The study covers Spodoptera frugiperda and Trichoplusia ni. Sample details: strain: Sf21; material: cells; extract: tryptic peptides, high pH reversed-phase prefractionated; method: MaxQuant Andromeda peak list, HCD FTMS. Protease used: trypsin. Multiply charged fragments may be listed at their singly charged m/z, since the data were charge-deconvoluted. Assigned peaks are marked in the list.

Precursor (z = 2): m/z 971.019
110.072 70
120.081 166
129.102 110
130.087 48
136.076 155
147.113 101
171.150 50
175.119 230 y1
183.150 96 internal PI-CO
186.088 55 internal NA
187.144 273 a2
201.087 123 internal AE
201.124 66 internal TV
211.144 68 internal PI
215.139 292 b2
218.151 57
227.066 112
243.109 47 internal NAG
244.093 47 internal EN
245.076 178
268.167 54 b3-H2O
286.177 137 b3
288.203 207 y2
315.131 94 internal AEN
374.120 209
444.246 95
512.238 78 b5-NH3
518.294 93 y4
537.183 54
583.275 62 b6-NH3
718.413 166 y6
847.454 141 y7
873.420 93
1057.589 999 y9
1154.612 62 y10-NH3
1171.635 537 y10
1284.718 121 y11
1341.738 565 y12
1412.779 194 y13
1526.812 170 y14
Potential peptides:
1. TLAENAGLNPIETVTELR, firm, 99%
PTMs: none; Molecular formula: C83H141N23O30; Explained intensity: 77%; Cleavages seen: 13 of 17; Precursor neutral mass: 1940.023 Da; Cleavage: one end was not made by the enzyme